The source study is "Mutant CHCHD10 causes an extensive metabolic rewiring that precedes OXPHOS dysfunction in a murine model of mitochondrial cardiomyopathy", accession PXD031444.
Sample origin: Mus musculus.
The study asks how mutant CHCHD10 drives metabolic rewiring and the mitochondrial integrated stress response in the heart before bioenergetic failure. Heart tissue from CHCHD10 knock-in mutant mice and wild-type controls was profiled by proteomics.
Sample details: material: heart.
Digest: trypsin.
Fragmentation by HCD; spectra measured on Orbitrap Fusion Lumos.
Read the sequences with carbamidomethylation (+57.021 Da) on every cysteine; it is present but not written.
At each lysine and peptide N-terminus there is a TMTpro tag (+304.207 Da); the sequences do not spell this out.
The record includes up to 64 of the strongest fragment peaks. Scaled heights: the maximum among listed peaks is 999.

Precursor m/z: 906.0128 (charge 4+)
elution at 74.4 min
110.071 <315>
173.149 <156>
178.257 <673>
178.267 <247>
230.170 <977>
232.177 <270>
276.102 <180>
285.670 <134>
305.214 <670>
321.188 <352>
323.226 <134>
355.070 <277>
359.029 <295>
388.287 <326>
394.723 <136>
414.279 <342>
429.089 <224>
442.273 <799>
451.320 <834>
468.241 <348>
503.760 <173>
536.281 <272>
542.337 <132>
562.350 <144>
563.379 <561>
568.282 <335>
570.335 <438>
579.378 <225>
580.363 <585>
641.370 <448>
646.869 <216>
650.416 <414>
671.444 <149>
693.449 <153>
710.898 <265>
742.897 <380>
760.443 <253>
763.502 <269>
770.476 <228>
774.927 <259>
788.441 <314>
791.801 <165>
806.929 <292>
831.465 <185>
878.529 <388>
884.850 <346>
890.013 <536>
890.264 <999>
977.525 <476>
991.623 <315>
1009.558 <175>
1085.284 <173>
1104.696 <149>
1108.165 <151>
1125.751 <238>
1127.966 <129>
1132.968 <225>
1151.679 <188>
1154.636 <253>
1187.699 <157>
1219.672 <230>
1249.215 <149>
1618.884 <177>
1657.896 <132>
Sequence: HQAFM[Oxidation]AELASNKEWLDKIEK
Confidence in the match: 99%
PTMs: oxidation on M5 | Precursor mass error: +1.2 ppm | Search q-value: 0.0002 | Species: Mus musculus | Neutral mass: 3620.022 Da | Residues whose order the peaks leave open: N11-E13, W14-D16
Peaks accounted for: 451.320 -> y1; 580.363 -> y2; 693.449 -> y3; 1125.751 -> y4; 563.379 -> y4^2; 770.476 -> y7^2; 1108.165 -> y10^2; 1151.679 -> y11^2; 791.801 -> y12^3; 442.273 -> b1; 570.335 -> b2; 285.670 -> b2^2; 641.370 -> b3; 321.188 -> b3^2; 788.441 -> b4; 394.723 -> b4^2; 468.241 -> b5^2; 503.760 -> b6^2; 568.282 -> b7^2; 562.350 -> y2-H2O; 414.279 -> a1; 542.337 -> a2; 760.443 -> a4; 890.013 -> precursor-CH4SO^4; 110.071 -> immonium H; 305.214 -> tag ion; 890.264 -> precursor-CH4SO^4 M+1
Apparently also in the isolation window: M[Oxidation]VLAAAGGVEHQQLLDLAQK/3 at m/z 906.18, with 579.378 -> y2; 650.416 -> y3; 763.502 -> y4; 878.529 -> y5; 1104.696 -> y7; 1219.672 -> b10